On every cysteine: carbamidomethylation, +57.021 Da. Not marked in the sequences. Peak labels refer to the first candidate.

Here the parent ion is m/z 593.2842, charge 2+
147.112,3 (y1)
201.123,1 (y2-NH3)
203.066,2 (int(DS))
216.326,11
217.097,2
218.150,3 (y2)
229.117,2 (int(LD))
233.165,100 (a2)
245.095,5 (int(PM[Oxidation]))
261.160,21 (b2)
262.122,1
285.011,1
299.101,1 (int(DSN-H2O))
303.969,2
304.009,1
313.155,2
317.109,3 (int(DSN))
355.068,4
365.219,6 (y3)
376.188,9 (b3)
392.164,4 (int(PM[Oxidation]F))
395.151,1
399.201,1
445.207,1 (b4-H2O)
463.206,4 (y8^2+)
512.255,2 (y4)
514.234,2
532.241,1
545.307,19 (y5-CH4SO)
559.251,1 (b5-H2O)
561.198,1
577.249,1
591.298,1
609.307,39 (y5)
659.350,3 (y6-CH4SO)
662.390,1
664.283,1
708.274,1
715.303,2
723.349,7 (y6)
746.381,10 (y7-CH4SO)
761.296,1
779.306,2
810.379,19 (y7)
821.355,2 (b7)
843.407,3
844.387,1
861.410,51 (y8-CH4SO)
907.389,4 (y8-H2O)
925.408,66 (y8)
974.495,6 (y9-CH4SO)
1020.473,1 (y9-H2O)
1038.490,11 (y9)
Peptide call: FLDSNPM[Oxidation]FAK, near certain
Mods: oxidation on M7
Bonds covered: 9 of 9
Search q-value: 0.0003
Species: Danio rerio
Precursor neutral mass: 1184.554 Da
Order not fixed by the main ion series: none

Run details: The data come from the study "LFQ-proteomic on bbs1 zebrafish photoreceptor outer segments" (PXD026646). Sample from Danio rerio. The sample: material: photoreceptor outer segments (retina); genotype: wild type sibling; time: adult, 5 months; extract: sucrose gradient enriched outer segments. Enzyme used for proteolysis: trypsin. Fragmentation by HCD; spectra measured on Q Exactive HF.